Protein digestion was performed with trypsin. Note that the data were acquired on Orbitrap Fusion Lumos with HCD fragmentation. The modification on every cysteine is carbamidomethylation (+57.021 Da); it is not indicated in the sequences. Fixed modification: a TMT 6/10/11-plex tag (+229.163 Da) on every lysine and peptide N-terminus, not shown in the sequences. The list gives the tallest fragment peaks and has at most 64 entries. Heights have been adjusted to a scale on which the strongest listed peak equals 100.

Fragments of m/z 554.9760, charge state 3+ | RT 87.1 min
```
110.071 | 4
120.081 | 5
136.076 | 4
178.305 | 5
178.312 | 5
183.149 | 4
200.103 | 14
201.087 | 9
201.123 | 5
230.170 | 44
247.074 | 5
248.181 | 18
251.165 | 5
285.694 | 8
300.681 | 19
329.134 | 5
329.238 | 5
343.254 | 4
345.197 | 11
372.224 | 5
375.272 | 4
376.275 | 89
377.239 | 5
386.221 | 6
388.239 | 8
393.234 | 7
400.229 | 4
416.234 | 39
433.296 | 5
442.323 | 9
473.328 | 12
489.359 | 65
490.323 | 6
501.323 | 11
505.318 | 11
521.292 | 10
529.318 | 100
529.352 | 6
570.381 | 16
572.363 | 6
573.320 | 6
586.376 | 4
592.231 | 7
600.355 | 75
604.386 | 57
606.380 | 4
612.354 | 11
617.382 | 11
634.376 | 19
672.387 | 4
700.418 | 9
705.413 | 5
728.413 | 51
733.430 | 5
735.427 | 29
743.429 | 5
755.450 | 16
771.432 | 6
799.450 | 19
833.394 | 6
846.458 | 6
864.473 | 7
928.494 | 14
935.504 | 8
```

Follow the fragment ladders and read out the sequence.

Precursor at m/z 554.9760 and 3+, hence neutral mass 1661.906 Da.

y-ion ladder, read starting at the C-terminus, from H2O plus a proton (19.018):
y1 376.275: +357.257 = K(+229.16)
y2 489.359: +113.084 = L/I
y3 604.386: +115.027 = D
y4 735.427: +131.041 = M
y5 864.473: +129.046 = E
y6 935.504: +71.031 = A
Mass difference, last y ion to MH+: 727.41 = an unread stretch

The b series is read from the N-terminus and starts from a proton (1.007):
b1 345.197: +344.190 = D with the terminal +229.16
b2 416.234: +71.037 = A
b3 529.318: +113.084 = L/I
b4 600.355: +71.037 = A
b5 728.413: +128.058 = Q
b6 799.450: +71.037 = A
b7 928.494: +129.044 = E

matched_peptide = DAIAQAEMDLK; calculated_mass = 1661.906 Da. The steps do not tell L from I, so the letters chosen there are not shown by the ladders.

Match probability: 99%
Fragment matches:
ion	m/z
b(3)	529.318
y(1)	376.275
b(4)	600.355
y(2)	489.359
y(3)	604.386
b(5)	728.413
whole tag	230.170
b(2)	416.234
y(4)	735.427
b(6)	799.450
b(7)	928.494
internal AQ	200.103
a(3)	501.323
b(1)	345.197
internal AE	201.087
a(5)	700.418
a(2)	388.239
y(6)	935.504
y(5)	864.473
a(4)	572.363
y(5)-H2O	846.458
internal MD	247.074
y(3)-H2O	586.376